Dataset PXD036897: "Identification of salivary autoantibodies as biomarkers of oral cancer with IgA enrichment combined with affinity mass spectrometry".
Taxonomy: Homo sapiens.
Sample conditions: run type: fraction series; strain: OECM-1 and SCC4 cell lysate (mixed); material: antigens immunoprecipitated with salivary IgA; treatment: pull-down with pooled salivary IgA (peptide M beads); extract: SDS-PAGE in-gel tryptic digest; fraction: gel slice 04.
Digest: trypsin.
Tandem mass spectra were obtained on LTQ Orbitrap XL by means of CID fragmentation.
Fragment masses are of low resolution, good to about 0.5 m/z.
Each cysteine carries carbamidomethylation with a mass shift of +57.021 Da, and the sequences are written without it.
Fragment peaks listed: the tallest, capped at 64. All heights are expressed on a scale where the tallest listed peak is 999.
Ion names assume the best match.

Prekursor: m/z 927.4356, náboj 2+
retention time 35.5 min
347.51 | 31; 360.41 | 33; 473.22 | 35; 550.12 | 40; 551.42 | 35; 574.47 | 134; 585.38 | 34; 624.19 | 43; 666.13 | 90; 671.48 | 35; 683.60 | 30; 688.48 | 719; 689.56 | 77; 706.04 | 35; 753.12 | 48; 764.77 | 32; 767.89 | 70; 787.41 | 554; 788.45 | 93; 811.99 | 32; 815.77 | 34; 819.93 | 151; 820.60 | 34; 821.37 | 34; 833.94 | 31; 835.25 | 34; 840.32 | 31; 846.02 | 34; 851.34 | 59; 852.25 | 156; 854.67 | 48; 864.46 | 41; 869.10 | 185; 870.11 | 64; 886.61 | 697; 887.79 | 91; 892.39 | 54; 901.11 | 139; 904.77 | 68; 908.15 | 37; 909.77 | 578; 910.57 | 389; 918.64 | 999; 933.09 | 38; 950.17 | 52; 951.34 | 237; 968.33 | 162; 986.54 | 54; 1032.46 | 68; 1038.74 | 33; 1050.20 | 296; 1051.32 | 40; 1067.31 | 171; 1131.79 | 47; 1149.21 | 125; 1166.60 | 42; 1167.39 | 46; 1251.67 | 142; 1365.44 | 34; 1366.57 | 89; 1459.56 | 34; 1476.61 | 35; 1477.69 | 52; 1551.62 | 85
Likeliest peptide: none found